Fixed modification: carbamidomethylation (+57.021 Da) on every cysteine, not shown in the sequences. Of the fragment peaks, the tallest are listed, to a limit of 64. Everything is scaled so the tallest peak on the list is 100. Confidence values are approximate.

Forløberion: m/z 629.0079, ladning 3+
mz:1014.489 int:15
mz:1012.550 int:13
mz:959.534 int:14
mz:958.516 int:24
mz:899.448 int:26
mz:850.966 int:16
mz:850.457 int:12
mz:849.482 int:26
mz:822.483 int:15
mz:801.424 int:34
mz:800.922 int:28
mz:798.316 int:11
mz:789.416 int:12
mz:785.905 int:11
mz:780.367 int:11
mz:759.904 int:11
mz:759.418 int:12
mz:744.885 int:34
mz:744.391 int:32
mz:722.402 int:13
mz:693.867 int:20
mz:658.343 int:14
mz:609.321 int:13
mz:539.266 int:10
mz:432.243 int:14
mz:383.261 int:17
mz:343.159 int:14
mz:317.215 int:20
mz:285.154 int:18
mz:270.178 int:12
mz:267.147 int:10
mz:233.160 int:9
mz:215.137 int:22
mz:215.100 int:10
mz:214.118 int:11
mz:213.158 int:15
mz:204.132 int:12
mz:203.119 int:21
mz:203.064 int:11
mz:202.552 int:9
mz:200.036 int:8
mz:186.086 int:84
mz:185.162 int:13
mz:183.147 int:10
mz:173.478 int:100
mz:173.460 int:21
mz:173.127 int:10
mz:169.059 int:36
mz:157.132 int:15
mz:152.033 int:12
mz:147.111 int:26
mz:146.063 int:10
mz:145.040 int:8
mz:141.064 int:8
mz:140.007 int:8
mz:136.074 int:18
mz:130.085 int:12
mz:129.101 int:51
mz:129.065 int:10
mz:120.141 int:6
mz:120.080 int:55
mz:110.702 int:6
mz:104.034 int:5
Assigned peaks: y1 147.111, y3 317.215, y5 609.321, y6 722.402, y8 958.516, y11^2 658.343, y12^2 693.867, y13^2 744.391, y14^2 800.922, y15^2 850.457, b2 186.086, b3 285.154, y1-18 129.101, y1-17 130.085, b2-17 169.059, b3-18 267.147, imm(Y) 136.074, y13^2 isotope 744.885, y14^2 isotope 801.424, y15^2 isotope 850.966
ID: GQVLTADELHVLYEGIK
Match confidence: 99%
Modifications: none
Molecular formula: C85H137N21O27
Error: +1.4 ppm
Cleavages seen: 10 of 16
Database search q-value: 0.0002
Precursor neutral mass: 1884.002 Da

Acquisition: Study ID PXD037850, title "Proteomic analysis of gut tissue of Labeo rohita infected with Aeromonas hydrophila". The sample derives from Labeo rohita. Sample conditions: material: intestine tissue; treatment: vehicle (PBS injection); time: 48 hours post infection. The proteins were cleaved with trypsin. Spectra were recorded on Orbitrap Fusion using HCD fragmentation.